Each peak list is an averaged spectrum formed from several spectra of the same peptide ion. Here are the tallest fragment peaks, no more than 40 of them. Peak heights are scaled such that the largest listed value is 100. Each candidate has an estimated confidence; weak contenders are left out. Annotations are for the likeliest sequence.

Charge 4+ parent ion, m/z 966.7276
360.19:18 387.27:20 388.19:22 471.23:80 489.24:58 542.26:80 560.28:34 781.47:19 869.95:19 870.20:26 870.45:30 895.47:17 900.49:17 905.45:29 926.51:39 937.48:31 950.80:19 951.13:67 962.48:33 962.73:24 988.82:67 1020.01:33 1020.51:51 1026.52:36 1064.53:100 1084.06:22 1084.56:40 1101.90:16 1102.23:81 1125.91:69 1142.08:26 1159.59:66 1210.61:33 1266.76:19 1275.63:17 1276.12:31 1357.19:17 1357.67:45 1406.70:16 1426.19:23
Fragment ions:
  387.27 y_3
  1020.01 y_17++
  1084.06 y_18++
  1275.63 y_21++
  950.80 y_23+++
  1064.53 y_26+++
  1102.23 y_27+++
  1125.91 y_28+++
  1159.59 y_29+++
  869.95 y_29++++
  388.19 b_3
  489.24 b_4
  560.28 b_5
  471.23 b_4-H2O
  542.26 b_5-H2O
  360.19 a_3
  962.48 p-NH3++++
  870.20 y_29++++ isotope
  870.45 y_29++++ 2nd isotope
  962.73 p-NH3++++ isotope
  1020.51 y_17++ isotope
  1084.56 y_18++ isotope
  1276.12 y_21++ isotope
Peptide matches:
1) Q(-17.03)YITALN(+0.98)IIHYMHDKYSYEASLMALHDRDVIR: high
PTMs: cyclisation to pyroglutamate on Q1 and deamidation on N7
Explained intensity: 65%
From protein: Formate acetyltransferase 1 (pflB, P09373)
Residues: 490-521
Order not shown by the fragments: Q1-I3, N7-I9, H10-Y11, M12-D14, Y16-D29, V30-R32

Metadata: The sample originates from Escherichia coli. The method of fragmentation was HCD.